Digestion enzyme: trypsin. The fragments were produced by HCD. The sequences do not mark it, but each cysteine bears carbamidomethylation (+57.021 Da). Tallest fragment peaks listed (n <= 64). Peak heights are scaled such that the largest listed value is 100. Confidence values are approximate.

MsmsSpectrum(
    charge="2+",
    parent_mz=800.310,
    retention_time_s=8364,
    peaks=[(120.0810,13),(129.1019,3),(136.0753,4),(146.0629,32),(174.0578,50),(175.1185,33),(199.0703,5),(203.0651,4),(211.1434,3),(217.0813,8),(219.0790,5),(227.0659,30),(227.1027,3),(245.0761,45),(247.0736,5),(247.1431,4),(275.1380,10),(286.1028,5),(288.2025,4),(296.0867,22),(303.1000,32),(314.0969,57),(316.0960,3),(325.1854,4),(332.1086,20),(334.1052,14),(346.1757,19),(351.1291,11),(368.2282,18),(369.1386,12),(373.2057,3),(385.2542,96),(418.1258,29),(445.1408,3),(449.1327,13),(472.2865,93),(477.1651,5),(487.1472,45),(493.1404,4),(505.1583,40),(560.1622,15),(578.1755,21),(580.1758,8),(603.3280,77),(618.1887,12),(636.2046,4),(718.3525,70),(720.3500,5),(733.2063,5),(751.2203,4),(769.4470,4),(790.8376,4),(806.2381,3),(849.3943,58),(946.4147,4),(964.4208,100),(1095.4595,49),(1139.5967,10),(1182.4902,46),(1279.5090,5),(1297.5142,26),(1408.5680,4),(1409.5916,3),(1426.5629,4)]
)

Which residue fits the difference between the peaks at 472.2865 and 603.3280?
Delta = 131.0415; match: methionine (M) (residue mass 131.0405).

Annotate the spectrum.
a1 = 146.06 | b1 = 174.06 | y1 = 175.12 | int(DS) = 203.07 | int(PL) = 211.14 | int(ED-CO) = 217.08 | int(SM) = 219.08 | int(ED-H2O) = 227.07 | int(ED) = 245.08 | int(MD) = 247.07 | y2 = 288.20 | b2 = 303.10 | int(EDS-H2O) = 314.10 | int(DSM-H2O) = 316.10 | int(EDS) = 332.11 | int(DSM) = 334.11 | y3-NH3 = 368.23 | y3 = 385.25 | b3 = 418.13 | int(DSMD) = 449.13 | y4 = 472.29 | a4 = 477.17 | b4-H2O = 487.15 | int(MDMD) = 493.14 | b4 = 505.16 | y5 = 603.33 | b5-H2O = 618.19 | b5 = 636.20 | y6 = 718.35 | b6 = 751.22 | y7 = 849.39 | y8-H2O = 946.41 | y8 = 964.42 | y9 = 1095.46 | y10 = 1182.49 | y11-H2O = 1279.51 | y11 = 1297.51 | y12 = 1426.56

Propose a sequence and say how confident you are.
- [Acetyl]-MEDSMDMDMSPLR | 99%

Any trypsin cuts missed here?
No, none.

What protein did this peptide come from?
Nucleophosmin (NPM1, P06748), residues 1 to 13.